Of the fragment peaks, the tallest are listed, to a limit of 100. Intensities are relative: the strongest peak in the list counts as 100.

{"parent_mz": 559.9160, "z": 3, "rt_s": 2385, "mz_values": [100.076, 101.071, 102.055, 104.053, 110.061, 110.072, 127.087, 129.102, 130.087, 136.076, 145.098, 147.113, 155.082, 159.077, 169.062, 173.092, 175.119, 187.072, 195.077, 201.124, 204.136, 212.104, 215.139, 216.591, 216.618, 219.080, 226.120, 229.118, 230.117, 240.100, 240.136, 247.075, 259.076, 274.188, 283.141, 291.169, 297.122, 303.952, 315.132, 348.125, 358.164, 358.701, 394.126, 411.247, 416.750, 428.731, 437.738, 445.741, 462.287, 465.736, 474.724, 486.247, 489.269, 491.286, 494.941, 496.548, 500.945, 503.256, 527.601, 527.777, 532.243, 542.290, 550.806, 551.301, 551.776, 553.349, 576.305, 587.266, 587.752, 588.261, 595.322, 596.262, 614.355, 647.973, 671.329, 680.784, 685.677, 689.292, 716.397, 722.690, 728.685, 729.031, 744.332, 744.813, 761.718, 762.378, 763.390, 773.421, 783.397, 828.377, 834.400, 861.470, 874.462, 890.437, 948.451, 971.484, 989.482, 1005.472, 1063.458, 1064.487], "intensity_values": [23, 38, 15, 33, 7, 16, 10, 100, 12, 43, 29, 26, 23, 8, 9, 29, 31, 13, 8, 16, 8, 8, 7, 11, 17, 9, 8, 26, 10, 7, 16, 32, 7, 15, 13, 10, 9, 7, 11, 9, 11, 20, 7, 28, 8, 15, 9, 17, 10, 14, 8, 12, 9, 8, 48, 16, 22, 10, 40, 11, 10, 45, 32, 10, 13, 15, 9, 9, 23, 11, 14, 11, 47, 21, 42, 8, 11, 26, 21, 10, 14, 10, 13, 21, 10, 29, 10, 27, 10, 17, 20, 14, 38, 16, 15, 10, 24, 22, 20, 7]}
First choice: ATQGEQDNYEMHVR
Certainty: secure, 99%
Modifications: none | Calculated monoisotopic mass: 1676.7213 Da | Explained intensity: 34% | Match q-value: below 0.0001 | From protein: Mediator of RNA polymerase II transcription subunit 22 (Med22, Q62276) | Location: 51-64 | Neutral mass: 1676.726 Da
Peak labels:
Imm-Q: 101.071
Imm-E: 102.055
Imm-M: 104.053
Imm-H: 110.072
Imm-Y: 136.076
a2: 145.098
b2-H2O: 155.082
b2: 173.092
y1: 175.119
y2: 274.188
b3-H2O: 283.141
QGE-H2O internal: 297.122
QGE internal: 315.132
y3: 411.247
y7^2: 474.724
y8^2: 532.243
y4: 542.290
y9-H2O^2: 587.266
y9-NH3^2: 587.752
y9^2: 596.262
y5: 671.329
y11-NH3^2: 680.784
y11^2: 689.292
y12-H2O^2: 744.332
y12-NH3^2: 744.813
y6: 834.400
y7: 948.451
y8: 1063.458
Another precursor seems to contribute: MDTGPQSLSGK, 2+, precursor 560.77. Ions: y1 147.113, y2 204.136, b2 247.075, y3 291.169, b3 348.125, y5 491.286, y7 716.397, y8 773.421, y9 874.462

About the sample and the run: The origin of the sample is Mus musculus. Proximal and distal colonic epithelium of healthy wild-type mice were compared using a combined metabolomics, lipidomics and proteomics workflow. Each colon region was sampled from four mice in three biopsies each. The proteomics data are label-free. Recorded for this sample: genotype: wild type; health: healthy. The digesting enzyme was trypsin. These are HCD spectra acquired on Q Exactive HF-X.